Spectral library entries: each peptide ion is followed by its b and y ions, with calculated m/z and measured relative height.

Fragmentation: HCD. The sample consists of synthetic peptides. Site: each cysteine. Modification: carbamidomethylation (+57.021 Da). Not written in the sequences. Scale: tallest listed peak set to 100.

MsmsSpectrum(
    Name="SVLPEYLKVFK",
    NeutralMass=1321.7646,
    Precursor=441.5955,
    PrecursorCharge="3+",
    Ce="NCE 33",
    mz_array=np.array([1023.587,926.535,797.492,634.429,588.837,568.839,521.345,512.297,463.771,393.250,294.181,197.128,187.108,147.113]),
    intensity_array=np.array([7,28,34,8,5,10,12,100,5,13,24,3,44,34]),
    annotation=["y8","y7","y6","y5","b10^2+","y9^2+","y4","y8^2+","y7^2+","y3","y2","y3^2+","b2","y1"]
)

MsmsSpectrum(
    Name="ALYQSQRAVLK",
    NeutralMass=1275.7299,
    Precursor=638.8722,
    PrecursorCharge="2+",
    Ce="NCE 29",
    mz_array=np.array([1130.632,1092.616,1017.548,929.553,918.479,847.442,801.494,714.462,603.354,586.404,546.812,509.277,476.250,465.280,459.743,430.302,424.225,359.265,348.192,260.197,185.128,147.113]),
    intensity_array=np.array([64,50,87,48,27,7,58,9,19,8,100,11,6,11,23,4,8,6,13,51,28,51]),
    annotation=["b10","y9","b9","y8","b8","b7","y7","y6","y10^2+","y5","y9^2+","b9^2+","b4","y8^2+","b8^2+","y4","b7^2+","y3","b3","y2","b2","y1"]
)

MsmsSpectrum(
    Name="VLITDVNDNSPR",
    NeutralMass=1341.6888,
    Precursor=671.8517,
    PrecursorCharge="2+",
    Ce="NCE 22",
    mz_array=np.array([1130.544,1071.532,1017.460,916.412,801.385,755.430,702.317,641.387,622.318,588.274,565.775,542.318,509.233,473.247,427.292,359.204,326.244,272.172,213.160]),
    intensity_array=np.array([24,2,48,20,12,1,24,7,10,7,67,10,7,6,13,7,32,12,100]),
    annotation=["y10","b10","y9","y8","y7","b7","y6","b6","y11^2+","y5","y10^2+","b5","y9^2+","y4","b4","y3","b3","y2","b2"]
)

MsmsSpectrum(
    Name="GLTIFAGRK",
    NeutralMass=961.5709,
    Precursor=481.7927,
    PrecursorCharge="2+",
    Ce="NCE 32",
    mz_array=np.array([816.473,792.473,691.425,578.341,453.282,431.272,396.740,385.245,360.235,346.216,289.674,272.160,171.113,147.113]),
    intensity_array=np.array([1,27,29,100,2,26,13,2,9,7,7,29,19,4]),
    annotation=["b8","y7","y6","y5","y8^2+","y4","y7^2+","b4","y3","y6^2+","y5^2+","b3","b2","y1"]
)

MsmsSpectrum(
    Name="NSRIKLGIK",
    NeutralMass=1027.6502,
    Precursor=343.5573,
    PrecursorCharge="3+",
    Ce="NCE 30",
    mz_array=np.array([769.468,712.446,671.481,599.362,558.397,471.267,457.811,441.780,430.302,414.295,385.238,358.183,356.727,336.244,317.218,260.197,215.655,202.082,179.595,147.113]),
    intensity_array=np.array([11,2,3,26,6,18,82,3,69,7,10,20,11,2,76,21,10,4,1,100]),
    annotation=["b7","b6","y6","b5","y5","b4","y8^2+","b8^2+","y4","y7^2+","b7^2+","b3","b6^2+","y6^2+","y3","y2","y4^2+","b2","b3^2+","y1"]
)